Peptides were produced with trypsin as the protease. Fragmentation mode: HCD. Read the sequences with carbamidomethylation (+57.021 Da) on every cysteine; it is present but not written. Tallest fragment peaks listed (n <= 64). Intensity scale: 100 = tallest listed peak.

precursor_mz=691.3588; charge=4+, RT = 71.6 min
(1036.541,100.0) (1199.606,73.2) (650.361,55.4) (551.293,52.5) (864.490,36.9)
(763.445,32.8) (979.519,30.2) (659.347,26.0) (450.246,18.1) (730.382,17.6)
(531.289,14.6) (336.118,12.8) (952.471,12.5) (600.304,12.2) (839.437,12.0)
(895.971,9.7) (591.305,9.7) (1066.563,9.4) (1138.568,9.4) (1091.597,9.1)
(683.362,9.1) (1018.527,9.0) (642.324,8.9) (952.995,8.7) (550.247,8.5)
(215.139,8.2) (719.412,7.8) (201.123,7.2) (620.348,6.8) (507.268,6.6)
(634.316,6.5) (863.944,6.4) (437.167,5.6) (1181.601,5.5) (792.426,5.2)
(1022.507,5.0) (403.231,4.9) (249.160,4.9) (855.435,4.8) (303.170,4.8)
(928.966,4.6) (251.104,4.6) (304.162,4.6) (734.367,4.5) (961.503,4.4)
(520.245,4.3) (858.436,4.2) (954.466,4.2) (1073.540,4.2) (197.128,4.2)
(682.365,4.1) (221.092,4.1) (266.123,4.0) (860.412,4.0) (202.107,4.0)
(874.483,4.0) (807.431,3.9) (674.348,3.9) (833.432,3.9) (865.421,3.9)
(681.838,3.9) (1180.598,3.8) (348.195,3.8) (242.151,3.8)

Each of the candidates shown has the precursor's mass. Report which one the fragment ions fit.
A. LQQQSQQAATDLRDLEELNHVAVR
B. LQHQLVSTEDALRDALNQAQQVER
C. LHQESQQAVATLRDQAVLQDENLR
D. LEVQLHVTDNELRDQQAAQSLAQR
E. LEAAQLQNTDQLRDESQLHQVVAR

B, peptide LQHQLVSTEDALRDALNQAQQVER.

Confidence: secure, 99%
What each peak is: b9 at 1036.541 | y5 at 659.347 | y6 at 730.382 | y4 at 531.289 | b15^2+ at 839.437 | b16^2+ at 895.971 | b9-H2O at 1018.527 | y5-NH3 at 642.324 | b17^2+ at 952.995 | b6 at 719.412 | b5 at 620.348 | b4 at 507.268 | y15^2+ at 863.944 | y18^2+ at 1022.507 | y3 at 403.231 | y15-NH3^2+ at 855.435 | y2 at 304.162 | y7 at 858.436 | y8-H2O at 954.466 | b21^2+ at 1180.598 | b2 at 242.151